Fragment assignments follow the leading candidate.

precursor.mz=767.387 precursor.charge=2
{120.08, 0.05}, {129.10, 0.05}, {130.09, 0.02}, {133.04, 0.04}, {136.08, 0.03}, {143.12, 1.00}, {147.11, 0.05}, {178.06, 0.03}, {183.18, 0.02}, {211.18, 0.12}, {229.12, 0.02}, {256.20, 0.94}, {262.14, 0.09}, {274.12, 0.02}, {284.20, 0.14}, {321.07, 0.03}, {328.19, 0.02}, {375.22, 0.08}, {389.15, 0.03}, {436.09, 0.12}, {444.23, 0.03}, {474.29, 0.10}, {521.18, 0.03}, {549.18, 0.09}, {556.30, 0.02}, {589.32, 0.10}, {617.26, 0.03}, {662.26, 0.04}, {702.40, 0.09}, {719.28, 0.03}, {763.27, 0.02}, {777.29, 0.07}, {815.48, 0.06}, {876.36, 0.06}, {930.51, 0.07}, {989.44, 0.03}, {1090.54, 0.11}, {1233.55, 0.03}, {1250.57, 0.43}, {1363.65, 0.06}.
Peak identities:
y1	147.11
y2	262.14
y3	375.22
y4	474.29
y5	589.32
y6	702.40
y7	815.48
y8	930.51
y9	1090.54
y10	1250.57
y11	1363.65
b2	284.20
b3	444.23
b5	719.28
y1-H2O	129.10
y1-NH3	130.09
y10-NH3	1233.55
a1	143.12
a2	256.20
internal DI	229.12
internal IC[+57.0215]	274.12
internal C[+57.0215]C[+57.0215]	321.07
internal LDV	328.19
internal C[+57.0215]DI	389.15
internal C[+57.0215]C[+57.0215]D	436.09
internal IC[+57.0215]C[+57.0215]D	549.18
immonium C(cam)	133.04
Potential peptides:
#1 [+57.0215]-LIC[+57.0215]C[+57.0215]DILDVLDK | medium

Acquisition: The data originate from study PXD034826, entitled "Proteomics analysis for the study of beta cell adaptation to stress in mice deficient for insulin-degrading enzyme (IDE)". Derived from Mus musculus. The sample: strain: NOD; material: pancreatic islets. Protein cleavage by trypsin. The mass spectrometer was timsTOF. Note that fragments of known charge are reported as if singly charged.